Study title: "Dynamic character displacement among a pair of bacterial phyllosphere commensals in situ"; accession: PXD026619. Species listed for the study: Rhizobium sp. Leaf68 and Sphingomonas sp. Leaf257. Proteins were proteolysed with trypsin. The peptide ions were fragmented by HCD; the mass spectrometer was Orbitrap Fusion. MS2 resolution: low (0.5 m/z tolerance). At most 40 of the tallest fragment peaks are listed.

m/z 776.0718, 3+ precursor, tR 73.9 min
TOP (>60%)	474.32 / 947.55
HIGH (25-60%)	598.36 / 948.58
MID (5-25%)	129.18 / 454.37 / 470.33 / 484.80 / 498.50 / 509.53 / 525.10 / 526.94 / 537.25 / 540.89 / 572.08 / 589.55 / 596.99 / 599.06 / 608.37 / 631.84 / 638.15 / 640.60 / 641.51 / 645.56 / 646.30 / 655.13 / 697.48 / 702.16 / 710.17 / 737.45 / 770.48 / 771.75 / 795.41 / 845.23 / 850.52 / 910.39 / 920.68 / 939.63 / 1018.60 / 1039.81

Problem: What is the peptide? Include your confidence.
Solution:
1. GVAC(cam)HIGSQLGDLAPLEAAYKR (high, 99%)

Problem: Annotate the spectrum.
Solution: {"y8": 947.55, "y8++": 474.32, "y8 isotope": 948.58, "b12++": 598.36, "y6": 737.45, "b13++": 655.13, "y5": 608.37, "y16++": 845.23, "b9": 910.39, "y7": 850.52, "b13-NH3++ or b13-H2O++": 646.30, "b5": 525.10, "a2": 129.18, "y9": 1018.60, "b11++": 540.89, "y4": 537.25, "prec-H2O+++": 770.48, "b16++": 795.41}

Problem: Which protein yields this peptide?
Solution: Diaminopimelate decarboxylase (lysA, A0A147HWL6, Sphingomonas sanguinis), residues 196 to 217.